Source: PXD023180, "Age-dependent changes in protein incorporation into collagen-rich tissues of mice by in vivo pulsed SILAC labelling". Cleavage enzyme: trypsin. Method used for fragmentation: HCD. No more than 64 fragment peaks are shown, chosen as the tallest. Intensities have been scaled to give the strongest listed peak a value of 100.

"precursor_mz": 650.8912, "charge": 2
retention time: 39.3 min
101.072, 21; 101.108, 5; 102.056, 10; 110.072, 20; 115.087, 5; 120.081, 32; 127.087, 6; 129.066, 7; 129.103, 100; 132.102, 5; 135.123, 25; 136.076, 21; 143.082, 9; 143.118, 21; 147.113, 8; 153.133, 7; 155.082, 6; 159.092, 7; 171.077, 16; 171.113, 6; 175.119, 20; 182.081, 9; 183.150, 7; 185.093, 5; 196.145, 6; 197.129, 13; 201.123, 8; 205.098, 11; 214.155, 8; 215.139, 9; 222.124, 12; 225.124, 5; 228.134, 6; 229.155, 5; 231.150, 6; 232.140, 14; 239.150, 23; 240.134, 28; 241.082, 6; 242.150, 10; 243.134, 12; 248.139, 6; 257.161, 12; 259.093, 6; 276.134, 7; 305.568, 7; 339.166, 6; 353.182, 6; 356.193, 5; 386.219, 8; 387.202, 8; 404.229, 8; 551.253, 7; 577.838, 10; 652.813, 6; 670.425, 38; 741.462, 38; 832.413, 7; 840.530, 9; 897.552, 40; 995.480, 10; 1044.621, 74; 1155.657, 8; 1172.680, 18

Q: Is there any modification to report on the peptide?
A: No modification to report.

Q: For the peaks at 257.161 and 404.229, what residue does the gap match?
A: Between the peaks lies a gap of 147.068, matching phenylalanine (F), for which the residue mass is 147.068.

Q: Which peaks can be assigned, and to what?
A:
- y1 +R, 175.119
- y6, 670.425
- y7 +A, 741.462
- y8 +V, 840.530
- y9 +G, 897.552
- y10 +F, 1044.621
- y11 +Q, 1172.680
- b2 +KQ, 257.161
- b3 +F, 404.229
- y11-NH3, 1155.657
- y11-H2O^2, 577.838
- b2-H2O, 239.150
- b2-NH3, 240.134
- b3-H2O, 386.219
- b3-NH3, 387.202
- b7-NH3^2, 356.193
- a1, 101.108
- int(VA-CO), 143.118
- int(VA), 171.113
- int(LT-H2O), 197.129
- int(FG), 205.098
- int(LT), 215.139
- int(GVA), 228.134
- int(QF-CO), 248.139
- int(QF), 276.134
- immonium Q, 101.072
- immonium F, 120.081

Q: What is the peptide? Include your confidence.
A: KQFGVAPLTIAR
P(correct): 99%

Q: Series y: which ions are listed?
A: y1, y6, y7, y8, y9, y10 and y11.

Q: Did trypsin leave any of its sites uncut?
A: 1 missed, following K1.

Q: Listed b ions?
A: b2 and b3.